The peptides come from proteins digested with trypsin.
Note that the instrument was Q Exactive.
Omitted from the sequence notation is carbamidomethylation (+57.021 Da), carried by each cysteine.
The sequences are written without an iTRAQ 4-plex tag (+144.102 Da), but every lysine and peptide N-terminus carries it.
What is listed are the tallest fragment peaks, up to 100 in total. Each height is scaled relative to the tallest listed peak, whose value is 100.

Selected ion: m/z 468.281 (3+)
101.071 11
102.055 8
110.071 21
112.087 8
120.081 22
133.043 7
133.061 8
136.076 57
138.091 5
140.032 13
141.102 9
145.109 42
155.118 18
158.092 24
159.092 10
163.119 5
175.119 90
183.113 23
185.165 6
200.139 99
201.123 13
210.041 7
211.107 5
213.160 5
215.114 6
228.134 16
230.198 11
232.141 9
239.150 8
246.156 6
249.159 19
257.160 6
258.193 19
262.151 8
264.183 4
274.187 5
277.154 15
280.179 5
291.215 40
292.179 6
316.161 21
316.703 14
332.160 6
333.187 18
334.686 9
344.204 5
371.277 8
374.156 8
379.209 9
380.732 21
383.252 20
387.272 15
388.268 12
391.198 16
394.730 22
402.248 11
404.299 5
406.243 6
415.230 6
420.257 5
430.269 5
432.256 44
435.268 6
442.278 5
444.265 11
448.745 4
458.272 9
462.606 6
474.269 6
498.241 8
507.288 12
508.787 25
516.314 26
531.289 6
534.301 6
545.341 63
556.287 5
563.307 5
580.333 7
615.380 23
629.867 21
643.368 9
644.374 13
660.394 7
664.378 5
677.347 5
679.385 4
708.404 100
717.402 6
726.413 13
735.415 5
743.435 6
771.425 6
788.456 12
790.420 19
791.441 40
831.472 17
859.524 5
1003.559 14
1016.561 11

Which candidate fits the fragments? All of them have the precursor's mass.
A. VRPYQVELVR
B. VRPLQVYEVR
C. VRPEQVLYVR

A fits best.

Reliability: 99%
Peak annotations:
| m/z | ion |
|---|---|
| 101.071 | imm(Q) |
| 102.055 | imm(E) |
| 112.087 | imm(R-NH3) |
| 136.076 | imm(Y) |
| 145.109 | tag ion |
| 158.092 | y(1)-NH3 |
| 175.119 | y(1) |
| 257.160 | y(2)-NH3 |
| 274.187 | y(2) |
| 383.252 | b(2)-NH3 |
| 387.272 | y(3) |
| 391.198 | internal YQV |
| 394.730 | b(5)++ |
| 444.265 | b(6)++ |
| 462.606 | precursor-NH3+++ |
| 508.787 | b(7)++ |
| 516.314 | y(4) |
| 580.333 | y(9)++ |
| 615.380 | y(5) |
| 643.368 | b(4)-NH3 |
| 660.394 | b(4) |
| 726.413 | y(6)-NH3 |
| 743.435 | y(6) |
| 771.425 | b(5)-NH3 |
| 788.456 | b(5) |
| 1003.559 | y(8) |
| 1016.561 | b(7) |